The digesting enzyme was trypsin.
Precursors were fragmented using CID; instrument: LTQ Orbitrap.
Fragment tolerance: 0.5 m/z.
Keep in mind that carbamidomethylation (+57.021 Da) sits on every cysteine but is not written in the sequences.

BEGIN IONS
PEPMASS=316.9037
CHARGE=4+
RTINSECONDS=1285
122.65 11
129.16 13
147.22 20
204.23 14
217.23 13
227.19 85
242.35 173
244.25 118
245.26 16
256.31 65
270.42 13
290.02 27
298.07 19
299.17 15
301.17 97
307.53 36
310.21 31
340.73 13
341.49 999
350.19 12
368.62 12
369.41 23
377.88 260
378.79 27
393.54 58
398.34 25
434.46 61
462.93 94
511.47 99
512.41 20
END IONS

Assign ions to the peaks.
* 147.22 = y1 +K
* 310.21 = y2 +Y
* 377.88 = y5^2 +CHM[+15.9949]
* 434.46 = y6^2 +L
* 462.93 = y7^2 +G
* 341.49 = y8^3 +P
* 244.25 = b2 +SR
* 398.34 = b4 +PG
* 256.31 = b5^2 +L
* 227.19 = b2-NH3
* 511.47 = y8^2 or b5

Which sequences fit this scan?
#1 SRPGLCHM[+15.9949]YK - 0.99

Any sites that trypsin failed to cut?
No missed cleavages.

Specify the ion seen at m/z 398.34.
You are looking at b4 at m/z 398.34, which corresponds to the first 4 residues (SRPG), charge 1+.